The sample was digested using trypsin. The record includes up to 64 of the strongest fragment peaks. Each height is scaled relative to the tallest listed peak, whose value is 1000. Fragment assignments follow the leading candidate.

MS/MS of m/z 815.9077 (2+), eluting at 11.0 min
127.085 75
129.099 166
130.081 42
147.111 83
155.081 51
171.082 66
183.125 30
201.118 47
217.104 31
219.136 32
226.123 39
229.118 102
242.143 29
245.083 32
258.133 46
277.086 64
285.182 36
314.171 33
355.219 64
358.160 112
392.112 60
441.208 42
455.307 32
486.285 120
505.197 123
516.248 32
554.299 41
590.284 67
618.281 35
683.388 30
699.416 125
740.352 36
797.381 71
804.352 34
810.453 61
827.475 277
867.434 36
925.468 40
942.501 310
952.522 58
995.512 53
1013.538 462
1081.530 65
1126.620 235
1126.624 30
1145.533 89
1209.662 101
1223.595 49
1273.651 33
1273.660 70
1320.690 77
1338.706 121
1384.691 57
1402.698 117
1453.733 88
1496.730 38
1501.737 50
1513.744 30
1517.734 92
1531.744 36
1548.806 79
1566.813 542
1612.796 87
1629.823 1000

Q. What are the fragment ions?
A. y(1) +K = 147.11; y(6) = 699.42; y(7) +Q = 827.48; y(8) +D = 942.50; y(9) +A = 1013.54; y(10) +L = 1126.62; y(11) +M[Oxidation] = 1273.66; y(12) +E = 1402.70; y(13) +D = 1517.73; b(2) +LD = 229.12; b(3) +E = 358.16; b(4) +M[Oxidation] = 505.20; b(5) +L = 618.28; b(7) +AD = 804.35; b(10) +QGR = 1145.53; y(7)-NH3 = 810.45; y(8)-NH3 = 925.47; y(11)-CH4SO = 1209.66; y(12)-CH4SO = 1338.71; y(12)-H2O = 1384.69; y(13)-CH4SO = 1453.73; b(10)-CH4SO = 1081.53; a(5) = 590.28; internal-EM[Oxidation] = 277.09; internal-DEM[Oxidation] = 392.11

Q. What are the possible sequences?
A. LDEM[Oxidation]LADQGRPLEK (very high, 99%)

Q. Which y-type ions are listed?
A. y1, y6, y7, y8, y9, y10, y11, y12 and y13.

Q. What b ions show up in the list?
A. b2, b3, b4, b5, b7 and b10.

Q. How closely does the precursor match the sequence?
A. Calculation gives m/z 815.9089, hence an error of -1.5 ppm.